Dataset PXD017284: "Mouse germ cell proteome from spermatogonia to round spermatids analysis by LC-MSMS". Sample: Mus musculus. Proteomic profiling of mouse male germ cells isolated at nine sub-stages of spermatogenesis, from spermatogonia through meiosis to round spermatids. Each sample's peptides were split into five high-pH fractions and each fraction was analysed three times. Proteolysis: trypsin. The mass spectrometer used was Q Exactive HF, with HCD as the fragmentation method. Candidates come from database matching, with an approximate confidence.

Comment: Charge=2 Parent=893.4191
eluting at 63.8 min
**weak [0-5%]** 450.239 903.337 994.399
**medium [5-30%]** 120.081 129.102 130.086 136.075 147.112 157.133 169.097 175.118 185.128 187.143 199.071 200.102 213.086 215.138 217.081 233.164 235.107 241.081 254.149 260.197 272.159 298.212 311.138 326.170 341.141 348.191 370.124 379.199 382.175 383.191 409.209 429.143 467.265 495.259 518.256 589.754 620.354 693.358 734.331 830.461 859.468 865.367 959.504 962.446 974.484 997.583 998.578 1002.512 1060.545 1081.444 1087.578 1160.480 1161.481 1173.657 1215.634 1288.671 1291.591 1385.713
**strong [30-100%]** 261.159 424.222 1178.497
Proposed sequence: LFYAIPSEMSENQEK [0.99]
Elemental formula: C79H120N18O27S
Theoretical neutral mass: 1784.8291 Da
Cleavages seen: 9 of 14
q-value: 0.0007
Species: Mus musculus
Measured neutral mass: 1784.824 Da
Peptide ends: one end was not made by the enzyme
Order taken from the database: L1-F2, S7-E8, S10-E11, N12-E14
Annotation:
imm F: 120.081
y1-H2O: 129.102
y1-NH3: 130.086
imm Y: 136.075
y1: 147.112
internal-AI-CO: 157.133
internal-AI: 185.128
internal-SE-H2O: 199.071
internal-SE: 217.081
a2: 233.164
internal-YA: 235.107
b2: 261.159
internal-FY: 311.138
internal-YAI: 348.191
internal-FYA: 382.175
b3: 424.222
a4: 467.265
b4: 495.259
y4: 518.256
y10^2+: 589.754
y6: 734.331
y7: 865.367
y9: 1081.444
y10-H2O: 1160.480
y10-NH3: 1161.481
y10: 1178.497
y11: 1291.591